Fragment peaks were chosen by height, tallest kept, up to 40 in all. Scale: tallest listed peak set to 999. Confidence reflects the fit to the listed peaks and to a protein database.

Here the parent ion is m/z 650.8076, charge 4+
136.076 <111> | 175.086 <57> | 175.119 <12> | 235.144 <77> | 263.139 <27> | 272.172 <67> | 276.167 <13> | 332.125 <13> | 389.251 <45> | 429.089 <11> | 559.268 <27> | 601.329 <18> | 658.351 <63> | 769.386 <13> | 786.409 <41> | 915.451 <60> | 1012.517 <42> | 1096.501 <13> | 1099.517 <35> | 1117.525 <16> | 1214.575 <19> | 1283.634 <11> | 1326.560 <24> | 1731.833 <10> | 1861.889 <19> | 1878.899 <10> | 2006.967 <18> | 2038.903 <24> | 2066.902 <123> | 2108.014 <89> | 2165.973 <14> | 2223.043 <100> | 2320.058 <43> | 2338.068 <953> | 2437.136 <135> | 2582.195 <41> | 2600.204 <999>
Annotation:
* 175.119 = y1
* 272.172 = y2
* 1012.517 = y9
* 1214.575 = y11
* 1731.833 = y15
* 1878.899 = y16
* 2006.967 = y17
* 2108.014 = y18
* 2223.043 = y19
* 2338.068 = y20
* 2437.136 = y21
* 263.139 = b2
* 1861.889 = y16-NH3
* 2320.058 = y20-H2O
* 235.144 = a2
* 2600.204 = p
* 136.076 = Y immonium
First choice: YVDDTQFVRFDSDAASPREEPR
Confidence in the match: very high, 99%
Mods: none | Chemical formula: C112H166N32O40 | Theoretical neutral mass: 2599.1939 Da | Precursor mass error: +2.8 ppm | Explained intensity: 80% | Cleavages seen: 11 of 21 | Protein match: HLA class I histocompatibility antigen, B alpha chain (HLA-B, P01889) | Position in protein: 51-72 | Species: Homo sapiens | Precursor neutral mass: 2599.201 Da | Order taken from the database: V8-D11, S12-D13, A14-E20

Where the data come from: Sample organism: Homo sapiens. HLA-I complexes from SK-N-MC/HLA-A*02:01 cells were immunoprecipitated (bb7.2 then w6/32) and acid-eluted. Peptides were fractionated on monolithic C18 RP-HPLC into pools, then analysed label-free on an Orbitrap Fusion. Recorded for this sample: run type: fraction series; strain: SK-N-MC expressing HLA-A*02:01; material: cells; health: Ewing sarcoma; treatment: untreated; extract: HLA class I peptides (bb7.2 immunoprecipitation); fraction: 10. These peptides were analyzed without prior protease digestion. Spectra were acquired on Orbitrap Fusion.